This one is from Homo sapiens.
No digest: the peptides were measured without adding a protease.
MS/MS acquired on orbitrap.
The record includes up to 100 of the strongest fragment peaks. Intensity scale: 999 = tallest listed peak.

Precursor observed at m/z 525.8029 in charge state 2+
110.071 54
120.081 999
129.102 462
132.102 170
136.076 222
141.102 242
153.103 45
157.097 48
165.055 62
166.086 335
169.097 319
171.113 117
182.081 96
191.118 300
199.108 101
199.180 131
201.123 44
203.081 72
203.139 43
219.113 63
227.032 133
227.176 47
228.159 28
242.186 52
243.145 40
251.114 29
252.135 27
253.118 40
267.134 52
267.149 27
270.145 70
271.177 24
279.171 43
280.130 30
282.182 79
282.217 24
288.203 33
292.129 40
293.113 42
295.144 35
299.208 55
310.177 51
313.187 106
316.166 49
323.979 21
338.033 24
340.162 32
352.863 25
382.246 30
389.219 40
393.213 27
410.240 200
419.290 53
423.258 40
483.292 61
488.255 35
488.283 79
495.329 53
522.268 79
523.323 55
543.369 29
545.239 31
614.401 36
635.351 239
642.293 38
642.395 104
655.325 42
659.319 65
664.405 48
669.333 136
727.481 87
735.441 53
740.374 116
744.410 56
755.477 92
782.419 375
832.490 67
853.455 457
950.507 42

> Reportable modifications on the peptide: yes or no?
Nope.

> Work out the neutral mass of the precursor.
By the relation M = (m/z − 1.00728) × 2, M is 1049.591 Da.

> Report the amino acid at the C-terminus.
Residue: tyrosine (Y).

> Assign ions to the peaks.
y1 = 182.08, y2 = 310.18, y3 = 423.26, y5 = 664.41, y6 = 735.44, y7 = 832.49, b2 = 219.11, b3 = 316.17, a2 = 191.12, int. PAL = 282.18, int. ALQ = 313.19, int. PALQ = 410.24, int. PALQL = 523.32, immonium F = 120.08, immonium Y = 136.08

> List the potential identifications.
AFPALQLKY
P(correct): 99%
Probable co-eluting peptide: TPAFFAERL, charge 2, m/z 526.28; its peaks: y1 = 132.10, b2 = 199.11, b3 = 270.15, y2 = 288.20, y4 = 488.28, y5 = 635.35, y6 = 782.42, y7 = 853.46, y8 = 950.51